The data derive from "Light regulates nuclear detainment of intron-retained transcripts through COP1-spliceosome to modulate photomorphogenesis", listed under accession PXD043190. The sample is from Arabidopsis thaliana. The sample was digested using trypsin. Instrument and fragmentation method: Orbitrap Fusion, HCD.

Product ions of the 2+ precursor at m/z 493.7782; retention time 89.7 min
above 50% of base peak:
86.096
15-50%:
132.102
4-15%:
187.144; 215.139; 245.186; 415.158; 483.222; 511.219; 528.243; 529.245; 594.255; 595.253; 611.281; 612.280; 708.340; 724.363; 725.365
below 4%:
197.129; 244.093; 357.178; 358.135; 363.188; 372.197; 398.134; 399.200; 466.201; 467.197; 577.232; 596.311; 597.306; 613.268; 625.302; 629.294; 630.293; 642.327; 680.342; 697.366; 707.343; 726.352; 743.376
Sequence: IGNNEITIL
Estimated confidence: confident, 98%
Formula: C43H75N11O15 | Matched intensity: 66% | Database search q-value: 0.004 | From protein: ATP synthase epsilon chain, chloroplastic (atpE, P09468) | Species: Arabidopsis thaliana | Neutral mass: 985.542 Da | Specificity: one end was not made by the enzyme | Order not fixed by the main ion series: I1-N4, I6-T7
Identified fragments: 132.102 y1, 245.186 y2, 399.200 b4, 528.243 b5, 511.219 b5-NH3, 724.363 b7-H2O, 187.144 IT-CO internal, 197.129 IT-H2O internal, 215.139 IT internal, 244.093 NE internal, 357.178 NEI internal, 358.135 NNE internal, 415.158 GNNE internal, 86.096 Imm-L/I